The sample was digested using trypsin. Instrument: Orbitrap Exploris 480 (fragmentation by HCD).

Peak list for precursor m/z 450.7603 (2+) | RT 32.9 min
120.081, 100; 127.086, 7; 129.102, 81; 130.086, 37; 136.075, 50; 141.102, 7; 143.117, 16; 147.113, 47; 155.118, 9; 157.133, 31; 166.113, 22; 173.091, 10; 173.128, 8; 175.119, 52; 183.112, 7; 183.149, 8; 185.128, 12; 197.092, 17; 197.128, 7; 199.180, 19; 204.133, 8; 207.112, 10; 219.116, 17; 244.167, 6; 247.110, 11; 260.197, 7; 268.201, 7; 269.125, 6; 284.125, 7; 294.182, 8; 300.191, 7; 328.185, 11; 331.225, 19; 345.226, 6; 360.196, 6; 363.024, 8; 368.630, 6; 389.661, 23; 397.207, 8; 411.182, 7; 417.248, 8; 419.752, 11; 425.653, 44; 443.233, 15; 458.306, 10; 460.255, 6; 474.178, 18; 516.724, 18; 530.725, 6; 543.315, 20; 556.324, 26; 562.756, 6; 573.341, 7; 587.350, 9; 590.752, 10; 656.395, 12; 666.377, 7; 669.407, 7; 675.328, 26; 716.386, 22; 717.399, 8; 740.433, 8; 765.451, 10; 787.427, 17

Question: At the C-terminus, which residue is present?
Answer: Arginine, symbol R.

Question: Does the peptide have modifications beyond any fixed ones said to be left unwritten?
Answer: None to report.

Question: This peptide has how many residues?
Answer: The peptide is 8 residues long.

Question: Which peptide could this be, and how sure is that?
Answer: LAEELGLR, 0.99

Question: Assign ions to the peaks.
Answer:
ion	m/z
y1	175.12
a2	157.13
y6	716.39
y7	787.43
b2	185.13
y4	458.31
y5	587.35
y5++	294.18
y3	345.23